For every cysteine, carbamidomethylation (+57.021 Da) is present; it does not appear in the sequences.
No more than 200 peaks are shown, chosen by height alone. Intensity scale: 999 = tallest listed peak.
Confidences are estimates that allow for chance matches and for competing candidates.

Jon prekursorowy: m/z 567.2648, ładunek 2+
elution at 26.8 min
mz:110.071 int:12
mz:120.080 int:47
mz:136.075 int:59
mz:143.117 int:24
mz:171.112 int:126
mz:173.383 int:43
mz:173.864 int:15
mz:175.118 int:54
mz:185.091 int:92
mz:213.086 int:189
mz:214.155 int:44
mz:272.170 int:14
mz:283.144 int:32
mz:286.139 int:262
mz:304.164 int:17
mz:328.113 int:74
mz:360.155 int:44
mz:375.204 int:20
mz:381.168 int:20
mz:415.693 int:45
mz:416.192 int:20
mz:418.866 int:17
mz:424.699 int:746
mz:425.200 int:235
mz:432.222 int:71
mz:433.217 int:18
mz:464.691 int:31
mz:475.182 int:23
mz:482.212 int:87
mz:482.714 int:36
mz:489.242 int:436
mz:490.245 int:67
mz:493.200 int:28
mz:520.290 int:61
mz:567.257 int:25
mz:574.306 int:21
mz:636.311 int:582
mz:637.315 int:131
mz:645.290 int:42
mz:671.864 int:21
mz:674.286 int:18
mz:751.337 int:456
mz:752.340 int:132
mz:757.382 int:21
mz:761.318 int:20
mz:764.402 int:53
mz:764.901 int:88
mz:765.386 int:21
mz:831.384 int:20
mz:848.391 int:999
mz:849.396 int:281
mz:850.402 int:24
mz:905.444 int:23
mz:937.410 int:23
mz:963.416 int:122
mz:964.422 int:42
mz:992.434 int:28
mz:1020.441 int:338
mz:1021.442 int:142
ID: LGDPDFGGAER (prob. 0.99)
Modifications: none
Formula: C48H72N14O18
Calculated monoisotopic mass: 1132.5149 Da
Mass error: +0.1 ppm
Share of listed intensity explained: 89%
Bonds covered: 10 of 10
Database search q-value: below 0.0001
Measured neutral mass: 1132.515 Da
Residues whose order the peaks leave open: none
Fragment annotation: y1 = 175.118; y2 = 304.164; y3 = 375.204; y4 = 432.222; y5 = 489.242; y6 = 636.311; y7 = 751.337; y8 = 848.391; y8++ = 424.699; y9 = 963.416; y9++ = 482.212; y10 = 1020.441; b2 = 171.112; b3 = 286.139; b6 = 645.290; y8-H2O++ = 415.693; a2 = 143.117; int. DP-CO = 185.091; int. DP = 213.086; int. DPD = 328.113; int. PDF = 360.155; int. DPDF = 475.182; immonium F = 120.080; y8-H2O++ iso1 = 416.192; y8++ iso1 = 425.200; y9++ iso1 = 482.714; y5 iso1 = 490.245; y6 iso1 = 637.315; y7 iso1 = 752.340; y8 iso1 = 849.396; y8 iso2 = 850.402; y9 iso1 = 964.422; y10 iso1 = 1021.442

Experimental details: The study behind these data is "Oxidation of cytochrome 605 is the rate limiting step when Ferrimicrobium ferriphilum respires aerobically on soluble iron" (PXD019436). The origin of the sample is Ferrimicrobium acidiphilum DSM 19497. Sample conditions: strain: DSM 19497; material: cells. The digest was prepared with trypsin. Instrument and fragmentation method: Orbitrap Fusion, HCD.